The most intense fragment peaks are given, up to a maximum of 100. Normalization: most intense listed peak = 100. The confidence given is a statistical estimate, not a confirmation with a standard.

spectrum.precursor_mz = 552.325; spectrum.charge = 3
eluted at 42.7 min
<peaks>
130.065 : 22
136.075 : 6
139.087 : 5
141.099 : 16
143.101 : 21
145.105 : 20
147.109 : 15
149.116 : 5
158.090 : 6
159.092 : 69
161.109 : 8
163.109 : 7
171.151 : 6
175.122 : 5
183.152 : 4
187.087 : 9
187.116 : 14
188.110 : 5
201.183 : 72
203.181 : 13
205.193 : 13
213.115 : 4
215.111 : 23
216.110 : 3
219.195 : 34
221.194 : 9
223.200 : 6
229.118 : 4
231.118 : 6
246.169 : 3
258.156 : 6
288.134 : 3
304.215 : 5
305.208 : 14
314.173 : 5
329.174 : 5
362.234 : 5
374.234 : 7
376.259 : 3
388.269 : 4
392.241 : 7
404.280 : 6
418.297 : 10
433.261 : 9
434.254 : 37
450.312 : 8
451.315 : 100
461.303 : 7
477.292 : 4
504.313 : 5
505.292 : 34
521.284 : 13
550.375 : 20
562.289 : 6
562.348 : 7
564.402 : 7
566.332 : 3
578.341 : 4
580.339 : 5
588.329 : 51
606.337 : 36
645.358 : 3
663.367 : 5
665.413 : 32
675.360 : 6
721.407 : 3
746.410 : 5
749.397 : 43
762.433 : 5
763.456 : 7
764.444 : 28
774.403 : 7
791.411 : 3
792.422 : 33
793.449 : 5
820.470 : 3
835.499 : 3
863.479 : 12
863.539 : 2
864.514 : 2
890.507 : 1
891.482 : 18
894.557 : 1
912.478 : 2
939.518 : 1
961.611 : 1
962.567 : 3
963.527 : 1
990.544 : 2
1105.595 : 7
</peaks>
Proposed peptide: [iTRAQ8plex]-EATWVVDVK[iTRAQ8plex]
Reliability: 0.99
PTMs: an iTRAQ 8-plex tag on the N-terminus and an iTRAQ 8-plex tag on K9 | Theoretical neutral mass: 1653.9551 Da | Share of listed intensity explained: 40% | Protein: Sterol carrier protein 2 (SCP2, P22307) | Position in protein: 471-479 | Measured neutral mass: 1653.953 Da
Marked peaks:
- y(1), 451.32
- imm(W), 159.09
- b(3)-H2O, 588.33
- b(1), 434.25
- b(3), 606.34
- b(2), 505.29
- b(4), 792.42
- y(3), 665.41
- b(5), 891.48
- y(4)-NH3++, 374.23
- b(4)-H2O, 774.40
- b(7), 1105.60
- a(2), 477.29
- a(3), 578.34
- y(5), 863.54
- b(6), 990.54

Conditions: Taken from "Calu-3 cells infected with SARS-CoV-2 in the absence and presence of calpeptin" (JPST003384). In terms of species, the sample is from Homo sapiens. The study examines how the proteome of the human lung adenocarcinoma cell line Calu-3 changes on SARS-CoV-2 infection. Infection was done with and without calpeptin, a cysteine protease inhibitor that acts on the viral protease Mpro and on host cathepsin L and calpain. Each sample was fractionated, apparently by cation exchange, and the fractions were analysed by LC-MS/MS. The sample: strain: Calu-3; material: cells. Digest: trypsin. Data were collected on TripleTOF 5600.